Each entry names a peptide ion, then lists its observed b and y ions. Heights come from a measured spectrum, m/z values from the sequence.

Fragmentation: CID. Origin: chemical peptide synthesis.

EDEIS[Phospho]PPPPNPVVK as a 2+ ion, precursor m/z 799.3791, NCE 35
246.181, 10 y2
374.119, 30 b3
424.255, 10 y8(2+)
442.302, 70 y4
487.203, 20 b4
556.345, 130 y5
612.823, 20 y11(2+)
653.398, 60 y6
654.202, 20 b5
677.344, 20 y12(2+)
734.858, 10 y13(2+)
750.451, 999 y7
847.504, 110 y8
848.307, 50 b7
944.556, 340 y9
945.360, 120 b8
1111.555, 150 y10
1156.456, 20 b10
1224.639, 20 y11
1352.577, 10 b12
1353.681, 10 y12
1451.645, 20 b13

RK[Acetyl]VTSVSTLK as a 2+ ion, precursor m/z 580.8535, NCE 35
260.197, 230 y2
307.685, 20 b5(2+)
357.219, 100 b6(2+)
361.245, 120 y3
368.216, 10 y7(2+)
400.735, 50 b7(2+)
417.750, 10 y8(2+)
426.282, 70 b3
448.277, 200 y4
451.259, 40 b8(2+)
502.803, 20 y9(2+)
507.801, 40 b9(2+)
527.330, 320 b4
547.345, 90 y5
614.362, 180 b5
634.377, 50 y6
713.430, 539 b6
735.425, 50 y7
800.462, 290 b7
834.493, 30 y8
901.510, 859 b8
1004.599, 90 y9
1014.594, 999 b9

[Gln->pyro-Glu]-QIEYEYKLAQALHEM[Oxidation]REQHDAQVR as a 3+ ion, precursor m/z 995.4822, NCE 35
354.166, 100 b3
402.246, 10 y3
469.219, 10 b7(2+)
473.283, 999 y4
517.229, 200 b4
525.761, 10 b8(2+)
561.279, 20 b9(2+)
569.789, 70 y9(2+)
588.310, 90 y5
625.309, 40 b10(2+)
643.307, 190 y10(2+)
646.272, 250 b5
660.827, 10 b11(2+)
707.828, 110 y11(2+)
717.369, 20 b12(2+)
725.369, 100 y6
776.358, 210 y12(2+)
785.899, 30 b13(2+)
809.335, 90 b6
832.900, 70 y13(2+)
850.420, 50 b14(2+)
853.427, 150 y7
868.418, 270 y14(2+)
923.938, 130 b15(2+)
932.448, 370 y15(2+)
937.430, 360 b7
967.966, 539 y16(2+)
982.470, 50 y8
1001.988, 10 b16(2+)
1024.508, 769 y17(2+)
1050.514, 260 b8
1066.510, 80 b17(2+)
1088.556, 529 y18(2+)
1121.551, 110 b9
1130.539, 90 b18(2+)
1138.571, 609 y9
1170.087, 559 y19(2+)
1199.068, 30 b19(2+)
1234.609, 250 y20(2+)
1249.610, 60 b10
1256.582, 929 b20(2+)
1285.607, 20 y10
1292.100, 20 b21(2+)
1316.140, 40 y21(2+)
1320.647, 20 b11
1356.130, 20 b22(2+)
1380.661, 20 y22(2+)
1405.664, 90 b23(2+)
1414.649, 50 y11
1433.731, 30 b12
1570.790, 60 b13
1699.833, 80 b14

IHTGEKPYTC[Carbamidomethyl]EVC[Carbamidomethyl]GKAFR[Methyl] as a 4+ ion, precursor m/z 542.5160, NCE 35
222.790, 20 b6(3+)
251.150, 190 b2
333.682, 30 b6(2+)
352.198, 20 b3
376.697, 20 y6(2+)
396.522, 20 b10(3+)
407.240, 40 y3
414.530, 20 y10(3+)
426.231, 50 y7(2+)
490.753, 10 y8(2+)
501.236, 130 y12(3+)
514.264, 260 b9(2+)
535.335, 10 y4
543.934, 10 y13(3+)
570.768, 30 y9(2+)
592.357, 30 y5
605.955, 230 y15(3+)
621.292, 70 y10(2+)
639.638, 999 y16(3+)
666.357, 20 b6
685.324, 20 y17(3+)
702.824, 30 y11(2+)
751.350, 150 y12(2+)
752.387, 40 y6
815.397, 20 y13(2+)
908.429, 10 y15(2+)

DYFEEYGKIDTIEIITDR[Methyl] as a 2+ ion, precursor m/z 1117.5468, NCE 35
405.209, 60 y3
426.166, 20 b3
518.293, 100 y4
555.209, 50 b4
631.377, 130 y5
665.882, 60 y11(2+)
684.251, 130 b5
694.393, 30 y12(2+)
760.420, 200 y6
775.925, 130 y13(2+)
802.362, 30 b13(2+)
840.446, 90 y14(2+)
847.314, 110 b6
873.504, 150 y7
904.336, 90 b7
904.967, 120 y15(2+)
915.446, 10 b15(2+)
965.970, 20 b16(2+)
974.552, 480 y8
978.502, 180 y16(2+)
1023.483, 10 b17(2+)
1032.431, 70 b8
1060.033, 619 y17(2+)
1089.579, 989 y9
1145.515, 360 b9
1202.663, 999 y10
1260.542, 240 b10
1330.758, 180 y11
1361.590, 30 b11
1387.779, 859 y12
1474.674, 80 b12
1550.842, 480 y13
1603.716, 40 b13
1679.885, 50 y14
1716.800, 60 b14
1808.928, 40 y15
1829.884, 30 b15
1930.932, 20 b16

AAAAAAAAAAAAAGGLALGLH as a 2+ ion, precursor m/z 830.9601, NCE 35
269.161, 10 y2
326.182, 180 y3
427.230, 20 b6
439.266, 170 y4
440.256, 40 y10(2+)
498.267, 40 b7
510.303, 260 y5
511.293, 60 y12(2+)
569.304, 70 b8
582.330, 10 y14(2+)
623.388, 150 y6
640.341, 150 b9
680.409, 509 y7
711.378, 250 b10
724.404, 20 y18(2+)
737.430, 739 y8
759.923, 20 y19(2+)
782.416, 370 b11
795.442, 80 y20(2+)
808.468, 999 y9
853.453, 360 b12
879.505, 260 y10
924.490, 569 b13
950.542, 190 y11
981.511, 430 b14
1021.579, 120 y12
1038.533, 150 b15
1092.616, 70 y13
1151.617, 270 b16
1163.653, 30 y14
1222.654, 240 b17
1234.690, 10 y15
1305.727, 10 y16
1335.738, 270 b18
1392.759, 20 b19
1505.844, 80 b20

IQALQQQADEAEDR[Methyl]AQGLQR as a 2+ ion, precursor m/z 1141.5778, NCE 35
416.262, 20 y3
426.271, 50 b4
473.283, 140 y4
554.330, 60 b5
579.305, 80 y10(2+)
601.342, 110 y5
643.826, 330 y11(2+)
672.379, 240 y6
682.388, 90 b6
701.339, 60 y12(2+)
736.858, 50 y13(2+)
800.887, 100 y14(2+)
810.447, 80 b7
841.411, 40 b15(2+)
842.495, 999 y7
864.917, 80 y15(2+)
881.484, 90 b8
905.440, 10 b16(2+)
928.946, 70 y16(2+)
957.522, 190 y8
985.488, 50 y17(2+)
990.493, 30 b18(2+)
996.511, 300 b9
1021.006, 140 y18(2+)
1085.036, 110 y19(2+)
1086.565, 20 y9
1125.553, 120 b10
1157.602, 80 y10
1196.591, 70 b11
1286.645, 719 y11
1325.633, 80 b12
1401.672, 30 y12
1440.660, 330 b13
1472.709, 30 y13
1610.777, 110 b14
1681.814, 110 b15
1809.873, 30 b16
1979.978, 20 b18

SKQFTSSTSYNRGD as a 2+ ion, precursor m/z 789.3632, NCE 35
344.193, 270 b3
347.167, 40 y3
383.690, 20 b7(2+)
461.210, 160 y4
491.261, 260 b4
544.236, 30 y10(2+)
559.262, 30 b10(2+)
592.309, 160 b5
617.770, 40 y11(2+)
624.274, 320 y5
679.341, 110 b6
681.800, 120 y12(2+)
694.334, 280 b12(2+)
711.306, 559 y6
722.844, 280 b13(2+)
745.847, 190 y13(2+)
766.373, 250 b7
812.353, 350 y7
867.421, 80 b8
899.385, 599 y8
954.453, 70 b9
986.417, 889 y9
1087.465, 999 y10
1117.516, 100 b10
1231.559, 50 b11
1234.533, 889 y11
1362.592, 480 y12

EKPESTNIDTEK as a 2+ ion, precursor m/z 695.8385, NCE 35
258.145, 24 b2
377.203, 95 y3
484.240, 24 b4
492.230, 59 y4
558.264, 48 b10(2+)
567.270, 500 y10(2+)
605.314, 12 y5
622.786, 24 b11(2+)
631.317, 119 y11(2+)
672.320, 24 b6
719.357, 36 y6
820.405, 36 y7
907.437, 119 y8
1014.474, 59 b9
1036.479, 36 y9
1115.521, 48 b10
1133.532, 999 y10
1244.564, 24 b11